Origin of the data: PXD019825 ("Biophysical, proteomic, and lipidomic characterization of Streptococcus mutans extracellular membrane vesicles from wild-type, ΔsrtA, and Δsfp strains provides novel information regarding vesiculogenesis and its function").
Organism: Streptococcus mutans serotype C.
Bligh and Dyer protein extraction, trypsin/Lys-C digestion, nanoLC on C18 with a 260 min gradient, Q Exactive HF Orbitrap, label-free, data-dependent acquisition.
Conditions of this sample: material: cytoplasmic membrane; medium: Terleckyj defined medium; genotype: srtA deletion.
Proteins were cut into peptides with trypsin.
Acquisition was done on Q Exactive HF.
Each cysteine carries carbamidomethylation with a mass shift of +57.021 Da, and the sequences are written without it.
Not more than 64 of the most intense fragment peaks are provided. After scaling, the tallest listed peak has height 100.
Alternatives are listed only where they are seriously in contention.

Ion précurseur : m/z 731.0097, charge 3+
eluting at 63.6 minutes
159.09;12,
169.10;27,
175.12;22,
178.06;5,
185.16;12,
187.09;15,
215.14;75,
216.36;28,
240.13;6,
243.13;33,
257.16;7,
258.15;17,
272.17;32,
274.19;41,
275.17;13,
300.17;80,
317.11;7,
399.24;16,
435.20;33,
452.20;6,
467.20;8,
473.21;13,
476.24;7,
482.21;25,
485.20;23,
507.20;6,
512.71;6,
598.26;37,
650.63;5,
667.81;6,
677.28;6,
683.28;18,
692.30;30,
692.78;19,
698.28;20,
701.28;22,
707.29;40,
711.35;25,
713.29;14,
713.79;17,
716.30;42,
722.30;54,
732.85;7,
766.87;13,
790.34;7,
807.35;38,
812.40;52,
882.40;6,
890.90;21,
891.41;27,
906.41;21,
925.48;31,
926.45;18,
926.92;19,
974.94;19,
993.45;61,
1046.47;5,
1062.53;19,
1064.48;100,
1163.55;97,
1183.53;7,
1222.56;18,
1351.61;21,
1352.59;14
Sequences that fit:
  IEPASNDLECHLTLYCQK (almost certain)
Modifications: only the fixed ones
Chemical formula: C93H147N25O32S2
Theoretical neutral mass: 2190.0085 Da
Precursor mass error: -0.6 ppm
Intensity explained: 32%
Backbone bonds with an ion: 12 of 17
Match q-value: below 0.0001
Taxon: Streptococcus mutans
Measured neutral mass: 2190.007 Da
Residues the ladder does not order: I1-E2, P3-A4, S5-D7, Q17-K18
Interpreted peaks:
- 275.17: y2
- 435.20: y3
- 598.26: y4
- 711.35: y5
- 812.40: y6
- 925.48: y7
- 1062.53: y8
- 1222.56: y9
- 1351.61: y10
- 732.85: y11++
- 890.90: y14++
- 974.94: y16++
- 243.13: b2
- 257.16: y2-H2O
- 258.15: y2-NH3
- 882.40: y14-NH3++
- 215.14: a2
- 317.11: int. SND
- 485.20: int. PASND
- 891.41: y14++ 13C
Likely also present: LWVASVDTDSDVR, 2+, precursor 731.86. Ions: y1 175.12, y2 274.19, b2 300.17, b3 399.24, y4 476.24, y7 807.35, y8 906.41, y9 993.45, y10 1064.48, y11 1163.55